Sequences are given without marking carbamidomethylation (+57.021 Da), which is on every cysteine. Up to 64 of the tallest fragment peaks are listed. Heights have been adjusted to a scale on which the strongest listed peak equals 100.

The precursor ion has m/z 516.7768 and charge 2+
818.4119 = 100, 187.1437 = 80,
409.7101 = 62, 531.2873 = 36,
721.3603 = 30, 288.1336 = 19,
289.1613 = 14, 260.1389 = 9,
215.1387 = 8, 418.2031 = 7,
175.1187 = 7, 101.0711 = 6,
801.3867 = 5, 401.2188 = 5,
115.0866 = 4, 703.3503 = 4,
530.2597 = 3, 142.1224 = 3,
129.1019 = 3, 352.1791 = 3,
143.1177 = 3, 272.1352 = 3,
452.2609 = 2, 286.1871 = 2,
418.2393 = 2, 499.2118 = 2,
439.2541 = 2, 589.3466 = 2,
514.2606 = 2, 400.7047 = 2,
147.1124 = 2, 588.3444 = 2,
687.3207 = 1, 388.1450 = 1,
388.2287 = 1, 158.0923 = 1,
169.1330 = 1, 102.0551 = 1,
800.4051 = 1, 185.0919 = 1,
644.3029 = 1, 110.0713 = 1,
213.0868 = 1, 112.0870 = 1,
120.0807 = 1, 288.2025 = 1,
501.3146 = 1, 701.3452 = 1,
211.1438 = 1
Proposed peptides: {"TIPW[+3.9949]LENR": 0.90}
Elemental formula: C46H73N13O14
Matched intensity: 89%
Bond coverage: 6 of 7
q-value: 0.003
Order taken from the database: T1-I2
Annotated peaks:
818.4119 = 100 "y6", 187.1437 = 80 "a2",
409.7101 = 62 "y6^2+", 531.2873 = 36 "y4",
721.3603 = 30 "y5", 288.1336 = 19 "int. PW[+3.9949]",
289.1613 = 14 "y2", 260.1389 = 9 "int. PW[+3.9949]-CO",
215.1387 = 8 "b2", 418.2031 = 7 "y3",
175.1187 = 7 "y1", 101.0711 = 6 "none",
801.3867 = 5 "y6-NH3", 401.2188 = 5 "int. IPW[+3.9949]",
115.0866 = 4 "none", 703.3503 = 4 "y5-H2O",
530.2597 = 3 "int. PW[+3.9949]LE", 142.1224 = 3 "none",
129.1019 = 3 "none", 352.1791 = 3 "y5-H2O^2+",
143.1177 = 3 "none", 272.1352 = 3 "y2-NH3",
452.2609 = 2 "none", 286.1871 = 2 "none",
418.2393 = 2 "none", 499.2118 = 2 "none",
439.2541 = 2 "none", 589.3466 = 2 "none",
514.2606 = 2 "y4-NH3", 400.7047 = 2 "y6-H2O^2+",
147.1124 = 2 "none", 588.3444 = 2 "none",
687.3207 = 1 "none", 388.1450 = 1 "none",
388.2287 = 1 "none", 158.0923 = 1 "y1-NH3",
169.1330 = 1 "none", 102.0551 = 1 "Imm-E",
800.4051 = 1 "y6-H2O", 185.0919 = 1 "none",
644.3029 = 1 "int. PW[+3.9949]LEN", 110.0713 = 1 "none",
213.0868 = 1 "none", 112.0870 = 1 "Imm-R-NH3",
120.0807 = 1 "none", 288.2025 = 1 "none",
501.3146 = 1 "none", 701.3452 = 1 "none",
211.1438 = 1 "int. IP"

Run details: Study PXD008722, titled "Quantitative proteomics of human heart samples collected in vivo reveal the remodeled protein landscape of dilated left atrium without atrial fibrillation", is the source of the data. The material is from Homo sapiens. Conditions of this sample: material: right atrium biopsy; clinical group: mitral valve regurgitation; fraction: 2. Protease: trypsin. Spectra were acquired by HCD fragmentation; the instrument was Q Exactive.